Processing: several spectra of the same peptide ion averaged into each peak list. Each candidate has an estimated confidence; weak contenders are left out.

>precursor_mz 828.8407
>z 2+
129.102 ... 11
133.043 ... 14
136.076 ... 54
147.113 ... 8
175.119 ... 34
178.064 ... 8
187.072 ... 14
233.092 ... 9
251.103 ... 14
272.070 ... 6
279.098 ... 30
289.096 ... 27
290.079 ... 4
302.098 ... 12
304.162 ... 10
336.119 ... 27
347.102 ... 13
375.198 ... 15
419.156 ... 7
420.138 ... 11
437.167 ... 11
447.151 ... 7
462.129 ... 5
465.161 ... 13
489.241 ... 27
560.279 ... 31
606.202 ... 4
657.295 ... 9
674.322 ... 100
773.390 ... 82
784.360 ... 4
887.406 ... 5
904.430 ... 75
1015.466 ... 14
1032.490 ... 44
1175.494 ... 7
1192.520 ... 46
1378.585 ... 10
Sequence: YDGEC[+57.0215]QMVNANAER
How sure: 99%
PTMs: carbamidomethylation on C5; Theoretical neutral mass: 1655.6668 Da; Intensity explained: 94%; Bond coverage: 12 of 13; Order taken from the database: Y1-D2
Fragment annotation: y6 at 674.322, y7 at 773.390, y8 at 904.430, Y immonium at 136.076, y10 at 1192.520, y9 at 1032.490, y1 at 175.119, y5 at 560.279, b2 at 279.098, y4 at 489.241, b3 at 336.119, C[+57.0215]Q internal at 289.096, y3 at 375.198, a2 at 251.103, GE internal at 187.072, y9-NH3 at 1015.466, C(cam) immonium at 133.043, b4 at 465.161, GEC[+57.0215] internal at 347.102, DGE internal at 302.098, a4 at 437.167, C[+57.0215]QM internal at 420.138, y2 at 304.162, y12 at 1378.585, y6-NH3 at 657.295, b4-H2O at 447.151, y10-NH3 at 1175.494, EC[+57.0215]-H2O internal at 272.070, DGEC[+57.0215] internal at 462.129, y8-NH3 at 887.406, EC[+57.0215] internal at 290.079

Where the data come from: The analysed material came from Escherichia coli. Fragmentation was carried out by HCD.